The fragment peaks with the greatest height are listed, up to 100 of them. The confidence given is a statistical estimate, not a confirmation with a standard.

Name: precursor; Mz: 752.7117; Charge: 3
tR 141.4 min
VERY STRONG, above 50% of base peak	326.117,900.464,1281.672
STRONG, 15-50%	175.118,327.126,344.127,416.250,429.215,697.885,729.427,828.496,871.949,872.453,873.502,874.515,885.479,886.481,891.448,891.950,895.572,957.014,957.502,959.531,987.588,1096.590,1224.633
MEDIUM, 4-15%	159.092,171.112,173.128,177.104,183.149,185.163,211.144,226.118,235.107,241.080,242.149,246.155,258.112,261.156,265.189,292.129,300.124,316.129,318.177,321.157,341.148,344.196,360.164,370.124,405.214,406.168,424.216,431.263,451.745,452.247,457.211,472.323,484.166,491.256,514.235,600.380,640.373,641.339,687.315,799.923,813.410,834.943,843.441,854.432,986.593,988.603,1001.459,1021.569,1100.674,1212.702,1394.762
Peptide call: C[Pyro-carbamidomethyl]TVIGGSGFLGQHMVEQLLAR, probability 70%
Precursor neutral mass: 2255.113 Da
Peak identities:
m/z 175.118: y1
m/z 246.155: y2
m/z 472.323: y4
m/z 600.380: y5
m/z 729.427: y6
m/z 828.496: y7
m/z 959.531: y8
m/z 1096.590: y9
m/z 1224.633: y10
m/z 1281.672: y11
m/z 641.339: y11^2+
m/z 1394.762: y12
m/z 697.885: y12^2+
m/z 799.923: y14^2+
m/z 843.441: y15^2+
m/z 871.949: y16^2+
m/z 900.464: y17^2+
m/z 957.014: y18^2+
m/z 344.127: b3
m/z 457.211: b4
m/z 514.235: b5
m/z 891.448: y17-H2O^2+
m/z 891.950: y17-NH3^2+
m/z 326.117: b3-H2O
m/z 316.129: a3
m/z 429.215: a4
m/z 171.112: int. IG
m/z 242.149: int. QL
m/z 292.129: int. SGF
m/z 405.214: int. SGFL
m/z 872.453: y16^2+ 13C

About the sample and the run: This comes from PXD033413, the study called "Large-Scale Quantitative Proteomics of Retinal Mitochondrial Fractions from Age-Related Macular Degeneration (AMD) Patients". Derived from Homo sapiens. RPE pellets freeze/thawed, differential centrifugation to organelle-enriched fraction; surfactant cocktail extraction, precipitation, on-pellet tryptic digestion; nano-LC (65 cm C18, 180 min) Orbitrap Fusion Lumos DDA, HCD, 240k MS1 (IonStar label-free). Recorded for this sample: material: retinal pigment epithelium, organelle-enriched fraction; clinical group: early AMD (Minnesota Grading System stage 2). Proteins were cut into peptides with trypsin. The instrument used was Orbitrap Fusion Lumos.